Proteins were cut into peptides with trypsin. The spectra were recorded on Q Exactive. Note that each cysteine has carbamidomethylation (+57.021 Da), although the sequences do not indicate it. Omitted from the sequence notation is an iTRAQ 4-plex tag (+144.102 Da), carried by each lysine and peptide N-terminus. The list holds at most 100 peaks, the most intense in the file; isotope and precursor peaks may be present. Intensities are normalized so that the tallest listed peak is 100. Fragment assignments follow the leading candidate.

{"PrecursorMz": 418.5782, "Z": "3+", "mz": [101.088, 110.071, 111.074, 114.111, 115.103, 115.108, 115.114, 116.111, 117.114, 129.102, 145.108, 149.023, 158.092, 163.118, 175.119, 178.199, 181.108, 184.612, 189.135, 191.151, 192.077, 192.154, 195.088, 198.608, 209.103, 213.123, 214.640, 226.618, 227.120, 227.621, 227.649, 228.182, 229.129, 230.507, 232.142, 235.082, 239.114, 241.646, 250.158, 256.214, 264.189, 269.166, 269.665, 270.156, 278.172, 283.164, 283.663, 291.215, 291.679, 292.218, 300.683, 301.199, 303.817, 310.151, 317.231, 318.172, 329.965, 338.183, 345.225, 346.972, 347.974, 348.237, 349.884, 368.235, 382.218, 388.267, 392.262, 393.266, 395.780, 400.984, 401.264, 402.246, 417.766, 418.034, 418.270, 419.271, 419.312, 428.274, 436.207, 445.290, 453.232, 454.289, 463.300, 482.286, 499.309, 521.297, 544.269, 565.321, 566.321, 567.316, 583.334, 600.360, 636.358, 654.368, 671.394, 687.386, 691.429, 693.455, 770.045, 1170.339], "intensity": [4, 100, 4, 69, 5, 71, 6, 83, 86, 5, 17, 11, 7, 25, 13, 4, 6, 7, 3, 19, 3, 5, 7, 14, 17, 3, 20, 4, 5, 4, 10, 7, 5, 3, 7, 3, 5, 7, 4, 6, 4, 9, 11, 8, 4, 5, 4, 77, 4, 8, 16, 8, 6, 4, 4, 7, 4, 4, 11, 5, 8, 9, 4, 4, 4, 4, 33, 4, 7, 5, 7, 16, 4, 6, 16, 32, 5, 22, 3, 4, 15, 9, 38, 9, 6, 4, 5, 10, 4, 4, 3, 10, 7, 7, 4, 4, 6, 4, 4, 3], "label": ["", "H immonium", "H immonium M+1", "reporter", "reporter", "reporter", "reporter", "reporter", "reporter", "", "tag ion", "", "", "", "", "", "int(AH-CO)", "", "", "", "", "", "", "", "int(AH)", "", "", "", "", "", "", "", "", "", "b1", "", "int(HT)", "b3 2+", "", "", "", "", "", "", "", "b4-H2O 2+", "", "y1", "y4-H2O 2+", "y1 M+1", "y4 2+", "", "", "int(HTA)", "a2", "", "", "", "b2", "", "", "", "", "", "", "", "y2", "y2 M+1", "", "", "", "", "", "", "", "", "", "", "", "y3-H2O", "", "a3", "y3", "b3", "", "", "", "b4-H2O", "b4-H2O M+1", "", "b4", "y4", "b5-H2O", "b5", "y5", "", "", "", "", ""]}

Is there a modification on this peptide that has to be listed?
No, there is none to report.

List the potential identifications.
SLHTAHATK
Conf.: secure

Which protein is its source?
ATP-dependent (S)-NAD(P)H-hydrate dehydratase (Naxd, Q9CZ42), residues 36 to 44.

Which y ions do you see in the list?
y1, y2, y3, y4 and y5.